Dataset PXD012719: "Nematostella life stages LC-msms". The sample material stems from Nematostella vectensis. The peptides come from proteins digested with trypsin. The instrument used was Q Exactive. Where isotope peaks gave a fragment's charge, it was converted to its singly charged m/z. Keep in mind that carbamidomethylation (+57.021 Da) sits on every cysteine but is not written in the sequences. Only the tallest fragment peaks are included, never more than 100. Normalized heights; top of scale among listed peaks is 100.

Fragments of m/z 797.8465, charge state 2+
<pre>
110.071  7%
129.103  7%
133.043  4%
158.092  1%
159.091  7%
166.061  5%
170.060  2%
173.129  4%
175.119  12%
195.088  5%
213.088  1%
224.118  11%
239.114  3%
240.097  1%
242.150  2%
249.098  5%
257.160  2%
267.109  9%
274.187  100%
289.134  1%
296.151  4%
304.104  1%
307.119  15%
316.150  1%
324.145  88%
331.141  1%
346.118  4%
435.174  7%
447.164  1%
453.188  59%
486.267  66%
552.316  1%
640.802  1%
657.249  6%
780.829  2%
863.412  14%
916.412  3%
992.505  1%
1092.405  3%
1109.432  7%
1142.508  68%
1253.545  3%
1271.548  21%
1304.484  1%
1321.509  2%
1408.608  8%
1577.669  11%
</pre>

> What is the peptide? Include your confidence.
#1 WHEPESNGGDPDVR - almost certain

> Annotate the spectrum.
  110.071 imm(H)
  158.092 y1-NH3
  159.091 imm(W)
  175.119 y1
  213.088 int. DP
  239.114 int. HE-CO
  249.098 int. HE-H2O
  257.160 y2-NH3
  267.109 int. HE
  274.187 y2
  296.151 a2
  324.145 b2
  435.174 b3-H2O
  453.188 b3
  486.267 y4
  916.412 y9
  1092.405 b10-NH3
  1109.432 b10
  1142.508 y11
  1253.545 y12-H2O
  1271.548 y12
  1304.484 b12-NH3
  1321.509 b12
  1408.608 y13